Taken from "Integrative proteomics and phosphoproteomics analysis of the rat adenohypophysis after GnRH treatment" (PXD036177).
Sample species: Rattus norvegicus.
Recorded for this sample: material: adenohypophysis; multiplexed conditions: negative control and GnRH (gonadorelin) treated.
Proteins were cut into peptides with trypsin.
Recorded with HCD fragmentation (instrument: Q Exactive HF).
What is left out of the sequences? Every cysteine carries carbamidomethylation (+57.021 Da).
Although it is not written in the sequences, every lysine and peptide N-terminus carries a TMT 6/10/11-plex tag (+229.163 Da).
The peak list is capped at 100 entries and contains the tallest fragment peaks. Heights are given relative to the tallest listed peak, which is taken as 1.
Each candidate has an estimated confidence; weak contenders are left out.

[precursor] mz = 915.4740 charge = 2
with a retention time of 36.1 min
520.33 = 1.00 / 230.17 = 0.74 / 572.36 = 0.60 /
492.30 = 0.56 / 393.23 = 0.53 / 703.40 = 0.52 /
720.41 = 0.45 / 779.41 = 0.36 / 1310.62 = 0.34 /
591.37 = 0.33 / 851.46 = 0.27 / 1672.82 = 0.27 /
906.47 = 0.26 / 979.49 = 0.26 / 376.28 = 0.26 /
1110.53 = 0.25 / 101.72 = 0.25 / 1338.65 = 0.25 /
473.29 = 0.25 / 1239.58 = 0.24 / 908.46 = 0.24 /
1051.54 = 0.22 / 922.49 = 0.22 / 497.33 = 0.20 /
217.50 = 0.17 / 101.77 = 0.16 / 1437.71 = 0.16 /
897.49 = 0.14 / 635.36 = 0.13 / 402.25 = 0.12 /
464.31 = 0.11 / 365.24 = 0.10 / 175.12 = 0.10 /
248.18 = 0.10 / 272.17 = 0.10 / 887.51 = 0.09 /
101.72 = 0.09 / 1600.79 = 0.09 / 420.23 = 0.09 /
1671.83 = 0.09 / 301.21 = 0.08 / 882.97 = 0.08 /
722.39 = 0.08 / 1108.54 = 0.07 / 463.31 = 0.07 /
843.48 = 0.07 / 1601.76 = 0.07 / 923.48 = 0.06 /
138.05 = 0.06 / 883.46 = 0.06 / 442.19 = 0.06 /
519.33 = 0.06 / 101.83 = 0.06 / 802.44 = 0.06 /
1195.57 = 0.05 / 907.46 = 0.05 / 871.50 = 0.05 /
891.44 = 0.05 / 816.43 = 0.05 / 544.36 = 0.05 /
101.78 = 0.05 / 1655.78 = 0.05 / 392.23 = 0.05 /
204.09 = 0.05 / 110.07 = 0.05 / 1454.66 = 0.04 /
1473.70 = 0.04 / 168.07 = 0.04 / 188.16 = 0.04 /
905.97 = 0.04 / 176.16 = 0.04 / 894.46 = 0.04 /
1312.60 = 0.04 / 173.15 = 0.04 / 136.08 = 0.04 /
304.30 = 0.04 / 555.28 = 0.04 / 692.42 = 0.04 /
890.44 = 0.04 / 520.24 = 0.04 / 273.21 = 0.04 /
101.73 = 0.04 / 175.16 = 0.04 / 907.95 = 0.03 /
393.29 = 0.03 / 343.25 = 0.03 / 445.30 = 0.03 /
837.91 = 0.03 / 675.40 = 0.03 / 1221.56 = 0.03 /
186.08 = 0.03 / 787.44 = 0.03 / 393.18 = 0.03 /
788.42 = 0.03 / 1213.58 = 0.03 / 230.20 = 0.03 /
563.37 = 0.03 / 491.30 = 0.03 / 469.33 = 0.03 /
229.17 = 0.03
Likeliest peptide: YVVEMAEGSN(deam)GSK (confidence 0.99)
Mods: deamidation on N10 | Explained intensity: 57% | Bond coverage: 12 of 12 | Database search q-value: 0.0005 | Protein: Fibronectin type III domain containing 3a (Fndc3a, A0A8I6AXU9) | Taxon: Rattus norvegicus | Order not shown by the fragments: none
Peak labels:
520.33	y3+
230.17	intact tag
492.30	b2+
393.23	b1+
720.41	b4+
779.41	y6+
1310.62	b10+
591.37	b3+
851.46	b5+
906.47	parent-H2O++
979.49	y8+
376.28	y1+
1110.53	y9+
1338.65	y11+
1239.58	y10+
908.46	y7+
1051.54	b7+
922.49	b6+
1437.71	y12+
635.36	y4+
464.31	a2+
365.24	a1+
722.39	y5+
463.31	y2+
1454.66	b12+
136.08	immonium Y
692.42	a4+
890.44	y7-H2O+
445.30	y2-H2O+
1221.56	y10-H2O+
563.37	a3+